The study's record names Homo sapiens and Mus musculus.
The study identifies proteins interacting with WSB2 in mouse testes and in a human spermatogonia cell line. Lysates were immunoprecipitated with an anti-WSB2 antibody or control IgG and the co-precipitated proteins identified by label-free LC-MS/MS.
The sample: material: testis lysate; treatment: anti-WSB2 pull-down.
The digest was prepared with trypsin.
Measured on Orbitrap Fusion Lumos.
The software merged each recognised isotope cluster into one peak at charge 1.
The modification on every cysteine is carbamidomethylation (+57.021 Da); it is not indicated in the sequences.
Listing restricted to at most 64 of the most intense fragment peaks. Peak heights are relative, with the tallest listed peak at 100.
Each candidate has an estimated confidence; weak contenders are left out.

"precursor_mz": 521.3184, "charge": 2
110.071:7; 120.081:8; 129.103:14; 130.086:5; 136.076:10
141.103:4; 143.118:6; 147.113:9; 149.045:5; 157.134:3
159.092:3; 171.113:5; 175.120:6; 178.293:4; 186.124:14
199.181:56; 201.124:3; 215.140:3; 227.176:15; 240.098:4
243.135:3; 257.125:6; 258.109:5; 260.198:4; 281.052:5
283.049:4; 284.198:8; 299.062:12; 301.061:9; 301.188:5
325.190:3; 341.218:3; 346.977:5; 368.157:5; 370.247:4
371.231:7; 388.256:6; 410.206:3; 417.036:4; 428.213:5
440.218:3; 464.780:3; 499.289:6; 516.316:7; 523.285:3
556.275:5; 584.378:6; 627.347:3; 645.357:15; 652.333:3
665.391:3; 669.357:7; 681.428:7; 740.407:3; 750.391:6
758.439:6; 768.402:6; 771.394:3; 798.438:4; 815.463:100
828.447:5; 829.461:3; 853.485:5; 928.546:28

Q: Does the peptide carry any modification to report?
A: No.

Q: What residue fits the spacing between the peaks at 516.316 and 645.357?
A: It works out to 129.041, which fits glutamate (E) (residue mass 129.043).

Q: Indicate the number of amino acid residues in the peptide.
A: The peptide has 9 residues.

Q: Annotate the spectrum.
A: 147.113 y1 +K | 260.198 y2 +L | 388.256 y3 +Q | 516.316 y4 +Q | 645.357 y5 +E | 758.439 y6 +L | 815.463 y7 +G | 928.546 y8 +L | 464.780 y8^2 | 227.176 b2 +IL | 284.198 b3 +G | 129.103 y1-H2O | 130.086 y1-NH3 | 370.247 y3-H2O | 371.231 y3-NH3 | 499.289 y4-NH3 | 627.347 y5-H2O | 798.438 y7-NH3 | 199.181 a2 | 143.118 internal LG-CO | 171.113 internal LG | 215.140 internal LE-CO | 240.098 internal EQ-H2O | 243.135 internal LE | 257.125 internal QQ | 258.109 internal EQ | 428.213 internal GLEQ

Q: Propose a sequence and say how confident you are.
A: {"ILGLEQQLK": "near certain"}

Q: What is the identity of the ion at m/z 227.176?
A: At m/z 227.176 the ion is b2, which denotes the first 2 residues (IL), charge 1+.